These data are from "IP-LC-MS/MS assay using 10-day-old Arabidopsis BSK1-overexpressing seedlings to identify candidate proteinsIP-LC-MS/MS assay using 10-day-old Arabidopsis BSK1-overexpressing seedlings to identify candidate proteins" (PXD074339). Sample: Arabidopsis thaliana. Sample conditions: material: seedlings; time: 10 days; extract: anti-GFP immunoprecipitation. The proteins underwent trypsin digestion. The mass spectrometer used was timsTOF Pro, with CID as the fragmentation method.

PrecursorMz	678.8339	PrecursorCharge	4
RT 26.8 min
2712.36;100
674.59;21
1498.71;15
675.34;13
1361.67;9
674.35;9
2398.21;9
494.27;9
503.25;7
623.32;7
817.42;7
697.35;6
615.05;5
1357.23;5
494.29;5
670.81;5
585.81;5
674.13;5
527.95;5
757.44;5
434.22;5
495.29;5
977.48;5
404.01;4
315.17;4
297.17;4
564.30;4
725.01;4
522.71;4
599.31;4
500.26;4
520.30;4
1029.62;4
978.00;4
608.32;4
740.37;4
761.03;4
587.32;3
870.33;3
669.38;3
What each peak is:
* 674.59 = precursor-NH3(4+)
* 1498.71 = y13
* 1361.67 = y12
* 674.35 = precursor-H2O(4+)
* 2398.21 = y21
* 494.27 = y4
* 503.25 = y9(2+)
* 623.32 = y5
* 817.42 = y7
* 697.35 = b18(3+)
* 434.22 = b3-H2O
* 315.17 = b2
* 599.31 = b10-NH3(2+)
* 740.37 = b19(3+)
Suggested sequence: EK(+57.02)HKGSFETIHIQDSTGHEFATR, 15%; or (+57.02)-EKHKGSFETIHIQDSTGHEFATR, 15%; or E(+57.02)KHKGSFETIHIQDSTGHEFATR, 5%
The fragments leave the site open.
Measured neutral mass: 2711.306 Da